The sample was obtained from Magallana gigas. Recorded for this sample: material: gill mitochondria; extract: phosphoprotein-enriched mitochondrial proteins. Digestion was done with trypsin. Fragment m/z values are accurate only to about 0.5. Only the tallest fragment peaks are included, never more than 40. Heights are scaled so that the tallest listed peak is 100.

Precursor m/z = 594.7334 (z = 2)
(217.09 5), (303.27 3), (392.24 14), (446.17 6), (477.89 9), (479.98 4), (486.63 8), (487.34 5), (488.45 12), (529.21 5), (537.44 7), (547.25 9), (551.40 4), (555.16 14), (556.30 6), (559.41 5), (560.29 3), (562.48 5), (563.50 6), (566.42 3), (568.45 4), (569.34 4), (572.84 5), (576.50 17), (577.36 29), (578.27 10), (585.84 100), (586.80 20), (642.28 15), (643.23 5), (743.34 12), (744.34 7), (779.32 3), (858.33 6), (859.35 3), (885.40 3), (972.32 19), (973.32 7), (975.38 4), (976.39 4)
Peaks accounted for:
585.84 p-H2O++
972.32 y8
642.28 y5
555.16 y4
392.24 y3
743.34 y6
547.25 b5
477.89 y8-H2O++
486.63 y8++
973.32 y8 M+1
744.34 y6 M+1
858.33 y7
556.30 y4 M+1
446.17 b4
643.23 y5 M+1
217.09 b2
529.21 b5-H2O
551.40 y9++
303.27 a3
779.32 b7-H2O
859.35 y7 M+1
ID: SENDTSYGC(cam)R - confident, 99%
Mods: carbamidomethylation on C9 | Precursor error: +0.8 ppm | Backbone bonds with an ion: 7 of 9 | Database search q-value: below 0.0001 | Protein's organism: Magallana gigas | Residues the ladder does not order: G8-R10